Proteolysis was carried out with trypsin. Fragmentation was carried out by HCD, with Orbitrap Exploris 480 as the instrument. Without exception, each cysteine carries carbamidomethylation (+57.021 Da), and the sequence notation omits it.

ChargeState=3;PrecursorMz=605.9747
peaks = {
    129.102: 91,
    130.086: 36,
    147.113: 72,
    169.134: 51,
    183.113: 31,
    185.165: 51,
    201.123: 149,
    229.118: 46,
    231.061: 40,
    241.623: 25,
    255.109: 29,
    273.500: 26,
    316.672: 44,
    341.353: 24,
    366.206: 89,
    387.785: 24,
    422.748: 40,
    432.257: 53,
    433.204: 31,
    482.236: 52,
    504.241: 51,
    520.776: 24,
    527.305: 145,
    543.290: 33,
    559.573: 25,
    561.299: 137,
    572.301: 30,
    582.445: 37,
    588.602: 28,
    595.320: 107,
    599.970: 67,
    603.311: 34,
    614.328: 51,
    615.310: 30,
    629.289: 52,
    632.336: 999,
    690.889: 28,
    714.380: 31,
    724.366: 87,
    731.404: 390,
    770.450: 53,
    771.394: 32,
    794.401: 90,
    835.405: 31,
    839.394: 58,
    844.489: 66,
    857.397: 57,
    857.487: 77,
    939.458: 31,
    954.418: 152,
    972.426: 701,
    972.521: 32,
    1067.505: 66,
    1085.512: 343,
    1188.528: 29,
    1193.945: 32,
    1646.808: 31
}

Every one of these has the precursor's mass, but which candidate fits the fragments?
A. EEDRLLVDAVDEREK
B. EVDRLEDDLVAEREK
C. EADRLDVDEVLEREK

B, peptide EVDRLEDDLVAEREK.

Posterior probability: 99%
Ions assigned: y1 at 147.113; y3 at 432.257; y4 at 561.299; y5 at 632.336; y5^2 at 316.672; y6 at 731.404; y6^2 at 366.206; y7 at 844.489; y7^2 at 422.748; y13^2 at 794.401; b2 at 229.118; b7 at 857.397; b8 at 972.426; b9 at 1085.512; b14^2 at 835.405; y1-H2O at 129.102; y1-NH3 at 130.086; y4-H2O at 543.290; y5-H2O at 614.328; y5-NH3 at 615.310; y6-NH3 at 714.380; b4-H2O at 482.236; b4-H2O^2 at 241.623; b5-H2O at 595.320; b6-H2O at 724.366; b7-H2O at 839.394; b8-H2O at 954.418; b9-H2O at 1067.505; a2 at 201.123; parent-H2O^3 at 599.970; internal DD at 231.061